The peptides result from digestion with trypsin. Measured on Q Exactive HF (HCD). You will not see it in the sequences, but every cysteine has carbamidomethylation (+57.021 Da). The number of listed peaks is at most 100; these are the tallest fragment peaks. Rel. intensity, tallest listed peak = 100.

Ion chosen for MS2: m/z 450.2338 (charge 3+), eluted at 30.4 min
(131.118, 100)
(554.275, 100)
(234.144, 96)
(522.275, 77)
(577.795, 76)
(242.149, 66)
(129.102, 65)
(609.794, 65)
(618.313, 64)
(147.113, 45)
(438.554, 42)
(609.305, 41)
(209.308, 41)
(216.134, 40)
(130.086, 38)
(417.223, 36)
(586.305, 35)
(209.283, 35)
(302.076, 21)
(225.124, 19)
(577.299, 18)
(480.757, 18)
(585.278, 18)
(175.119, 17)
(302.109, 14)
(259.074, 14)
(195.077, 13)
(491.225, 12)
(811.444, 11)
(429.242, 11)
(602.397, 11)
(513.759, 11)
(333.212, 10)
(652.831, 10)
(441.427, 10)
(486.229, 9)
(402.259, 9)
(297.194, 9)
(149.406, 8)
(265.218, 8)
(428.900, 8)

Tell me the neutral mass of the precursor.
Take the m/z, subtract 1.00728, multiply what remains by 3, and you get 1347.680 Da.

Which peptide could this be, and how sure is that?
LQM[Oxidation]ENDRLVSK
Assignment confidence: 0.99

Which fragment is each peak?
- 129.102: y1-H2O
- 130.086: y1-NH3
- 147.113: y1
- 216.134: y2-H2O
- 225.124: b2-NH3
- 234.144: y2
- 242.149: b2
- 333.212: y3
- 428.900: p-CH4SO+++
- 480.757: y8++
- 522.275: y9-CH4SO++
- 554.275: y9++
- 602.397: y5
- 609.305: y10-H2O++
- 609.794: y10-NH3++

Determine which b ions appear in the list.
b2.

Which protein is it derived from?
Cell cycle protein GpsB (gpsB, A0A3Q8C9V1, Liquorilactobacillus hordei), residues 49 to 59.